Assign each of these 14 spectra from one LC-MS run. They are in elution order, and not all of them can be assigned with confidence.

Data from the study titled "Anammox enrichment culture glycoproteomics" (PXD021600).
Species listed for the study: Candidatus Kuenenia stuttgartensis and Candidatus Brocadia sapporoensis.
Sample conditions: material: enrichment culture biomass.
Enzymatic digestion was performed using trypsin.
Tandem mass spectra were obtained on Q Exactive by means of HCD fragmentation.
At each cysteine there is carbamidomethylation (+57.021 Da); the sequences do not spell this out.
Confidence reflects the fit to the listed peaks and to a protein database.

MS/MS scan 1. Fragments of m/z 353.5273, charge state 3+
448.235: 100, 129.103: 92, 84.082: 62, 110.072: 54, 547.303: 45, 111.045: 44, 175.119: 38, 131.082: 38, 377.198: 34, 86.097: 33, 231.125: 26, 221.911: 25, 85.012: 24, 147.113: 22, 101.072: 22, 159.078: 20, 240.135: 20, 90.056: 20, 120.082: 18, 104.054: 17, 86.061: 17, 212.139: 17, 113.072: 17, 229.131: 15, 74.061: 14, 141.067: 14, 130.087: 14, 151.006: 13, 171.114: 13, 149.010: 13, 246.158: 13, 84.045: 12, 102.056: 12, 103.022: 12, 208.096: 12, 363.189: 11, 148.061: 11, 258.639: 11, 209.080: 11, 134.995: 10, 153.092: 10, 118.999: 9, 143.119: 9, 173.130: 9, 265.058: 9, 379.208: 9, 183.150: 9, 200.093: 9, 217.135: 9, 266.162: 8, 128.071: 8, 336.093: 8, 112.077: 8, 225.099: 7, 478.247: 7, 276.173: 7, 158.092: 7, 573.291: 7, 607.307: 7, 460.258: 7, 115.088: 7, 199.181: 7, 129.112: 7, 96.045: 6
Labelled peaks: no assignments
Best candidate: no confident match

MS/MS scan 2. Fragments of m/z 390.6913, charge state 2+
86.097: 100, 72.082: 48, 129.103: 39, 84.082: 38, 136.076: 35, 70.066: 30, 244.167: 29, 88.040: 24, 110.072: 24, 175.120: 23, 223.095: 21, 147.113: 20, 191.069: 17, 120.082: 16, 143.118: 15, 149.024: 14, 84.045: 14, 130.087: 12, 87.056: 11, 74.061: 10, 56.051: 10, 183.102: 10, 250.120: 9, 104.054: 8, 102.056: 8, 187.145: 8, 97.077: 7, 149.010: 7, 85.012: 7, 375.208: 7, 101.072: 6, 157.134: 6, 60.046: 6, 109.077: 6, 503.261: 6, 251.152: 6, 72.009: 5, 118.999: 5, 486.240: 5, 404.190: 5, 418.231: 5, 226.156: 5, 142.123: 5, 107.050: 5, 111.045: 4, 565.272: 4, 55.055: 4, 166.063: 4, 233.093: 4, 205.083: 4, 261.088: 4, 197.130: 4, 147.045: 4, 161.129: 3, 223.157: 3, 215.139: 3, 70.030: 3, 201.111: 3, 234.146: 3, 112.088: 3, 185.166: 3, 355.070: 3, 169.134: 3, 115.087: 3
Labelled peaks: no assignments
Best candidate: none found

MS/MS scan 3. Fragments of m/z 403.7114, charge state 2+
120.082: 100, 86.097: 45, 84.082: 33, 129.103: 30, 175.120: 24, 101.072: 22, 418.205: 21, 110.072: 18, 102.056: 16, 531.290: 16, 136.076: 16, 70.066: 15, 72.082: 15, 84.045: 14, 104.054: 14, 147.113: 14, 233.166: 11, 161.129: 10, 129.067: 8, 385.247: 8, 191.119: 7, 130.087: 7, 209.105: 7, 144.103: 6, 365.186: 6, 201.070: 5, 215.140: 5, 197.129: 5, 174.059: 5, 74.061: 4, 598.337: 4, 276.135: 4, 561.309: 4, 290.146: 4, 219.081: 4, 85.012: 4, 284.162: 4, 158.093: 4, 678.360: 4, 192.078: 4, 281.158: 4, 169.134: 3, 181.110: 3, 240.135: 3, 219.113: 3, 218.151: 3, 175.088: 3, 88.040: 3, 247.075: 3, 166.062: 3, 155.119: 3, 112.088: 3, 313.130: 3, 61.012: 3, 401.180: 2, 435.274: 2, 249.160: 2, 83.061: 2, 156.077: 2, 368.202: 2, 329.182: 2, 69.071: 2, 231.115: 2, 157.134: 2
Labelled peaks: 120.082 imm F; 86.097 imm L/I; 175.120 y1+; 101.072 a2+; 418.205 y3+; 531.290 y4+; 84.045 imm Q-NH3; 129.067 b2+; 191.119 internal-AF-CO; 276.135 b3+; 290.146 y2+; 158.093 y1-NH3+; 678.360 y5+; 219.113 internal-AF; 88.040 imm D; 112.088 imm R-NH3; 401.180 y3-NH3+
Best candidate: GAFLQDR [80%]

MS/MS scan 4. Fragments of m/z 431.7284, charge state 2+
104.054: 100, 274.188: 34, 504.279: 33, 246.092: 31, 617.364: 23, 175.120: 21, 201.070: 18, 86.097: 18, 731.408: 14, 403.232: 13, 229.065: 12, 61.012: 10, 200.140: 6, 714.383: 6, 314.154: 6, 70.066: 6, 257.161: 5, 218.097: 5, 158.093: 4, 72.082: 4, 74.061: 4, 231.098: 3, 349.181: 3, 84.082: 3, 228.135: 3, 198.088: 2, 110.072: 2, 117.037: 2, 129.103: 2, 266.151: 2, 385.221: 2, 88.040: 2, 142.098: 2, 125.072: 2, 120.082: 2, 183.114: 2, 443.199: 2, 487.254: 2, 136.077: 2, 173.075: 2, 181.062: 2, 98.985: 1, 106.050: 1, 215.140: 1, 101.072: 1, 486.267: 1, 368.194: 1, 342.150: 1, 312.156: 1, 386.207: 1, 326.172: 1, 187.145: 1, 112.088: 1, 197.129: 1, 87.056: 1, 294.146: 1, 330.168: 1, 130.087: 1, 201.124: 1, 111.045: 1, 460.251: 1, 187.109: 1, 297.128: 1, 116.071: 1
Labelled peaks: 104.054 imm M; 246.092 b2+; 617.364 y5+; 175.120 y1+; 86.097 imm L/I; 731.408 y6+; 403.232 y3+; 229.065 b2-NH3+; 714.383 y6-NH3+; 218.097 a2+; 158.093 y1-NH3+; 74.061 imm T; 385.221 y3-H2O+; 88.040 imm D; 443.199 b4-NH3+; 215.140 internal-TI; 312.156 internal-TID-H2O; 386.207 y3-NH3+; 187.145 internal-TI-CO; 112.088 imm R-NH3; 197.129 internal-TI-H2O; 87.056 imm N; 330.168 internal-TID
Best candidate: MNTIDLR [20%]; MNITDLR [15%]
The order of two neighbouring residues is in doubt.

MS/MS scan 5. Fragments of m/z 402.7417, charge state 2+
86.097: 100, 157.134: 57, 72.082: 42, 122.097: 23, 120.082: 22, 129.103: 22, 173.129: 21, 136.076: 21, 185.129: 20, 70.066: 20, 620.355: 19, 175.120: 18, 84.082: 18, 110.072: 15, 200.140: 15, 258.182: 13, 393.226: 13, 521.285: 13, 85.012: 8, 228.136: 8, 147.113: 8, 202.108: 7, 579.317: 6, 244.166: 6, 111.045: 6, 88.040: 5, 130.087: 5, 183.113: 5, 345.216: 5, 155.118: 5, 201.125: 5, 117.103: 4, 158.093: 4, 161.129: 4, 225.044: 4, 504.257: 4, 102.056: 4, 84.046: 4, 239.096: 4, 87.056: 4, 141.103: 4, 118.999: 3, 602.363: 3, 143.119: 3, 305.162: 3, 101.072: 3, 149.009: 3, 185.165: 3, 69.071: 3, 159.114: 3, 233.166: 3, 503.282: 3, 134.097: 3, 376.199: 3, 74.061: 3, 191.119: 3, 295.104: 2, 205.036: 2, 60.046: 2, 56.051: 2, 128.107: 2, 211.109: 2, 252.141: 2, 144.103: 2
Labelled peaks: 86.097 imm L/I; 157.134 a2+; 72.082 imm V; 120.082 imm F; 185.129 b2+; 620.355 y5+; 175.120 y1+; 200.140 internal-VQ-CO; 393.226 y3+; 521.285 y4+; 228.136 internal-VQ; 158.093 y1-NH3+; 504.257 y4-NH3+; 84.046 imm Q-NH3; 305.162 y2-NH3+; 101.072 imm Q; 376.199 y3-NH3+
Best candidate: AIVQAFR [60%]

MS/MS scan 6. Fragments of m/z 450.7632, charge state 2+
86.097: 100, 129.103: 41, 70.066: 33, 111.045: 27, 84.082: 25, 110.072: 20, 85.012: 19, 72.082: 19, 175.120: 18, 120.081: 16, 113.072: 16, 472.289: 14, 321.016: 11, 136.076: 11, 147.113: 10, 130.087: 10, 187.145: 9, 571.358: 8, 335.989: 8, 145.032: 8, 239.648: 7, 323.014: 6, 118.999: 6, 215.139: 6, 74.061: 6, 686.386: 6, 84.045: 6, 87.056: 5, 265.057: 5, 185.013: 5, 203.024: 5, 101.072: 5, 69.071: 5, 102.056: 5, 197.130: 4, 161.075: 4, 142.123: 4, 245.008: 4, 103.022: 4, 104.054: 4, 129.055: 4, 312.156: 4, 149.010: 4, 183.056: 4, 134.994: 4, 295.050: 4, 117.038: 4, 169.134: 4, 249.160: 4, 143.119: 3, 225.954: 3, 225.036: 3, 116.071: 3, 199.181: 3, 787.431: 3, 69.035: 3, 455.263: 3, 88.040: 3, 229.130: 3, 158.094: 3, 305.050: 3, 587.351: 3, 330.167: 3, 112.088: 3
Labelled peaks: 86.097 imm L/I; 70.066 imm P; 72.082 imm V; 175.120 y1+; 472.289 y4+; 187.145 a2+; 571.358 y5+; 215.139 b2+; 74.061 imm T; 686.386 y6+; 197.130 b2-H2O+; 312.156 b3-H2O+; 787.431 y7+; 455.263 y4-NH3+; 88.040 imm D; 158.094 y1-NH3+; 330.167 b3+; 112.088 imm R-NH3
Best candidate: ITDVPLSR [85%]

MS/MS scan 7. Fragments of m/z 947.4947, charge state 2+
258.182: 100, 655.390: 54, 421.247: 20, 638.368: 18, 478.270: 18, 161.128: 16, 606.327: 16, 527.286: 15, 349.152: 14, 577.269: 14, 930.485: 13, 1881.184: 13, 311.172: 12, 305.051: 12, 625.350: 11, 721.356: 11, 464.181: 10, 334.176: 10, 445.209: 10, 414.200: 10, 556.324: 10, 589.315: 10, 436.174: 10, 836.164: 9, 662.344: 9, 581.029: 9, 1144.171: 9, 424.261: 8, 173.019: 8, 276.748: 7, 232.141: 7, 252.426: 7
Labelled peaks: no assignments
Best candidate: no reliable match

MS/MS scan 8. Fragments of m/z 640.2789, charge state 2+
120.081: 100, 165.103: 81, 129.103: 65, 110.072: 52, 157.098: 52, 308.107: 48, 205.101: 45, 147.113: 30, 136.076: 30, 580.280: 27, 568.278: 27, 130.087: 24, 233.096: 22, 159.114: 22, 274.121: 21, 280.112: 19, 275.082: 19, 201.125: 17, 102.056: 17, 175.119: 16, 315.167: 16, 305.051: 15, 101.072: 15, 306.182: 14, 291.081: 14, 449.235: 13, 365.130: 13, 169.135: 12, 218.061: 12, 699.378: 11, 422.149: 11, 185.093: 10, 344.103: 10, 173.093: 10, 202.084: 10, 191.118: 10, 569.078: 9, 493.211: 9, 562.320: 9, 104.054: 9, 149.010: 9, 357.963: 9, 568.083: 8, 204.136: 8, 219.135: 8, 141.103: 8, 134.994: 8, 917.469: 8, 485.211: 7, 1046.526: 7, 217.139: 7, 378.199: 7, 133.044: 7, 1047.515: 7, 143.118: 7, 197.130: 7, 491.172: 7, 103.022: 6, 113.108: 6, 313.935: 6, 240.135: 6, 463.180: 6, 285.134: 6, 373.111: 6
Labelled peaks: no assignments
Best candidate: unidentified
Seems to contain ions of: TMEAFHIASSGK (2+, m/z 639.81): 147.113 y1+; 204.136 y2+; 233.096 b2+; 378.199 y4+; 449.235 y5+; 562.320 y6+; 699.378 y7+; 1046.526 y10+

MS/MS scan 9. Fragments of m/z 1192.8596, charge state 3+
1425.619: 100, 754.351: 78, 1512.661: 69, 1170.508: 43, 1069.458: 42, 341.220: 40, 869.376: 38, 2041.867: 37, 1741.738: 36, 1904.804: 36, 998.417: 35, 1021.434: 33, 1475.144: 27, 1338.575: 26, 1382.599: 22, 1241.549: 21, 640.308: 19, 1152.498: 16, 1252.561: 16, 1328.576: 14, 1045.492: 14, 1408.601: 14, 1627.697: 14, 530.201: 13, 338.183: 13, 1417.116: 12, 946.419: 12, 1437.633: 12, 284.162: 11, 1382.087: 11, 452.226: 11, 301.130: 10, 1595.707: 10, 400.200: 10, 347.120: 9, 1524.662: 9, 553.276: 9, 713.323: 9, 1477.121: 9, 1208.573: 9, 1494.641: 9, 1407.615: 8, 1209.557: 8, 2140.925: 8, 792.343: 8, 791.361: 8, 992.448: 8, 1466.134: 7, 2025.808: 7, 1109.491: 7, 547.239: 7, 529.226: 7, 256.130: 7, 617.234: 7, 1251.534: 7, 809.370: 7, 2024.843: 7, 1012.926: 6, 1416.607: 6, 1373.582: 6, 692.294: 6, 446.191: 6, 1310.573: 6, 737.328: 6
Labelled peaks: no assignments
Best candidate: unassigned

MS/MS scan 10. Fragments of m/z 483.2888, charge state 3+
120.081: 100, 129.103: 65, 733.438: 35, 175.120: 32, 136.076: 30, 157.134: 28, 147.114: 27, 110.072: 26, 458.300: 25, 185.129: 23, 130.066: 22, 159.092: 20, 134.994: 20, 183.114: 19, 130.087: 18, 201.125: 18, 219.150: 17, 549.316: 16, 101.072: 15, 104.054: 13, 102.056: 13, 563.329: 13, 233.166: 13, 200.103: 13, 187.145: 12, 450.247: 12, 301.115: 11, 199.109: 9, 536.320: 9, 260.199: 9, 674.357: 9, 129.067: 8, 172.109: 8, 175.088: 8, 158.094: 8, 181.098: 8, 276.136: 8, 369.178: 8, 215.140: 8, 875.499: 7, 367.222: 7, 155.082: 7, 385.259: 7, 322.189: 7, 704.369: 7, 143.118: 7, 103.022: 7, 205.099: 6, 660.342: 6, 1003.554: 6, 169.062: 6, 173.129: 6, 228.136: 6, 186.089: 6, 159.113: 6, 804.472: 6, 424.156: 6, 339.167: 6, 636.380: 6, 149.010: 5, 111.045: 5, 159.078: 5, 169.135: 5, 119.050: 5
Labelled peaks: 120.081 imm F; 733.438 y6+; 175.120 y1+; 157.134 a2+; 185.129 b2+; 200.103 internal-GAA; 158.094 y1-NH3+; 276.136 internal-FGA; 875.499 y8+; 367.222 y6++; 385.259 y3-NH3+; 1003.554 y10+; 804.472 y7+; 636.380 y5+
Best candidate: LALFGAAAPSFVKR [95%]

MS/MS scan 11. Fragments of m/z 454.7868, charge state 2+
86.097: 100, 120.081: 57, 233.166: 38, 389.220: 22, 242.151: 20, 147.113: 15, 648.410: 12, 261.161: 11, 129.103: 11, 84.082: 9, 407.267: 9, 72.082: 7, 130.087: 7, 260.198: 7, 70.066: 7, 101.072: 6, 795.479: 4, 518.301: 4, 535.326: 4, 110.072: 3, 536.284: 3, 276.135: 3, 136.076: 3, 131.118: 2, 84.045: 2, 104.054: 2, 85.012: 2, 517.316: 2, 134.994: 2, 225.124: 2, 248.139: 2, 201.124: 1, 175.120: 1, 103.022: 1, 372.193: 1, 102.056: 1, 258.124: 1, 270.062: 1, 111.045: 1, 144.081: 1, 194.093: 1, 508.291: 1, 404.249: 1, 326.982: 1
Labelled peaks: 86.097 imm L/I; 120.081 imm F; 233.166 a2+; 389.220 internal-FLQ; 242.151 internal-LQ; 147.113 y1+; 648.410 y5+; 261.161 b2+; 129.103 y1-H2O+; 84.082 imm K-NH3; 407.267 y3+; 130.087 y1-NH3+; 260.198 y2+; 101.072 imm Q; 795.479 y6+; 518.301 y4-NH3+; 535.326 y4+; 276.135 internal-QF; 84.045 imm Q-NH3; 517.316 y4-H2O+; 248.139 internal-QF-CO
Best candidate: LFLQFIK [95%]

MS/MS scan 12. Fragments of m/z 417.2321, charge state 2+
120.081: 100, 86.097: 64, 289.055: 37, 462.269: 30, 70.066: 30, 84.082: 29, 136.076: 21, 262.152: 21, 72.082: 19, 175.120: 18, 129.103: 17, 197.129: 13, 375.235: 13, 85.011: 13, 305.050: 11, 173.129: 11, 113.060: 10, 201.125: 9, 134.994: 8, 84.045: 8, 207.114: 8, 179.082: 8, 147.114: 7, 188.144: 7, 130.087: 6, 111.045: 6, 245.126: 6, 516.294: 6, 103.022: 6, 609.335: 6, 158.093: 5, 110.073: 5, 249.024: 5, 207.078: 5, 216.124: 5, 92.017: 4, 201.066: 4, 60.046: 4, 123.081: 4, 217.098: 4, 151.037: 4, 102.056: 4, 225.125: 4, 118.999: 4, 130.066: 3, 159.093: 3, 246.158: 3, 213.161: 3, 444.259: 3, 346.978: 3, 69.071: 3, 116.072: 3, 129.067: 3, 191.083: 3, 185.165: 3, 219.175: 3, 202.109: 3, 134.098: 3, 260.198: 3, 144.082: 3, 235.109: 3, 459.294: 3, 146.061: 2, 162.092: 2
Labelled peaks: 120.081 imm F; 86.097 imm L/I; 462.269 y4+; 262.152 y2+; 175.120 y1+; 197.129 a2+; 375.235 y3+; 173.129 internal-SL-CO; 201.125 internal-SL; 84.045 a1+; 207.114 b2-H2O+; 245.126 y2-NH3+; 609.335 y5+; 158.093 y1-NH3+; 60.046 imm S; 217.098 internal-FS-H2O; 225.125 b2+; 444.259 y4-H2O+; 235.109 internal-FS
Best candidate: [Gln->pyro-Glu]-QLFSLSR [85%]

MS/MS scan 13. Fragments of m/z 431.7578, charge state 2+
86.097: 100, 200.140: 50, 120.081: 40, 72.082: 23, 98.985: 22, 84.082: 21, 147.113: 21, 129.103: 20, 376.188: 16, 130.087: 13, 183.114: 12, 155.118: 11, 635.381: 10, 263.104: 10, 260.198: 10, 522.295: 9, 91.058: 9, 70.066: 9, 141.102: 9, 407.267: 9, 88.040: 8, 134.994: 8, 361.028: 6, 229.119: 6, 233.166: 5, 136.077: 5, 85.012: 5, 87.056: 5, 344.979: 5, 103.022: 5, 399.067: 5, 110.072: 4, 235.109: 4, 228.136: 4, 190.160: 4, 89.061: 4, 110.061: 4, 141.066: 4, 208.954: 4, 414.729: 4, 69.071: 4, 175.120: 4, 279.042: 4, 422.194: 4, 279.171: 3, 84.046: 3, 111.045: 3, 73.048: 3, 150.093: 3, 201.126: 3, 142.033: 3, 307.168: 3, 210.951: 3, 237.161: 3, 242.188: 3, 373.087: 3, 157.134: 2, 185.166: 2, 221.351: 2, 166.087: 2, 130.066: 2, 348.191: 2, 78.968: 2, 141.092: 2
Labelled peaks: 86.097 imm L/I; 200.140 a2+; 120.081 imm F; 84.082 imm K-NH3; 147.113 y1+; 129.103 y1-H2O+; 376.188 internal-LDF; 130.087 y1-NH3+; 635.381 y5+; 263.104 internal-DF; 260.198 y2+; 522.295 y4+; 407.267 y3+; 88.040 imm D; 229.119 internal-LD; 87.056 a1+; 235.109 internal-DF-CO; 228.136 b2+; 201.126 internal-LD-CO; 242.188 y2-H2O+
Best candidate: NILDFLK [80%]

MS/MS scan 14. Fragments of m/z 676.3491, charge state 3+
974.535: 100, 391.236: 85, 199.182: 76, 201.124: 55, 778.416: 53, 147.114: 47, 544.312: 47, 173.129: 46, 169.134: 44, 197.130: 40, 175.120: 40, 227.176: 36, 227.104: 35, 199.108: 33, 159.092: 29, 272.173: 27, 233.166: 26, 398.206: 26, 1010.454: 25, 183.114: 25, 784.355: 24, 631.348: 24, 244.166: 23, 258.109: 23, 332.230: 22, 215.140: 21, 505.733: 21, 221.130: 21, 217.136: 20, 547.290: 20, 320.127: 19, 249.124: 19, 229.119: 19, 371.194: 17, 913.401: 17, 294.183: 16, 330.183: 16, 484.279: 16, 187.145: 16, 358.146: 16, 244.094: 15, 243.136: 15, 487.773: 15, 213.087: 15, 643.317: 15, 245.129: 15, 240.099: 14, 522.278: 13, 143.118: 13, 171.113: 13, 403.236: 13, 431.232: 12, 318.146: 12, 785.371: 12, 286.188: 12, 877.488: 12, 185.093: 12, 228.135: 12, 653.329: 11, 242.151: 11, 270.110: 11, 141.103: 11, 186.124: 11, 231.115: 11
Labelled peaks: 974.535 y9+; 201.124 b2+; 778.416 y7+; 147.114 y1+; 544.312 y5+; 173.129 a2+; 398.206 internal-PDGK; 183.114 b2-H2O+; 631.348 y6+; 332.230 y3+; 320.127 internal-DGF; 330.183 b3-H2O+; 487.773 y9++; 643.317 internal-PVFSPD; 431.232 b4-H2O+; 877.488 y8+; 270.110 internal-PDG
Best candidate: VTFTDGFDGLPVFSPDGKK [90%]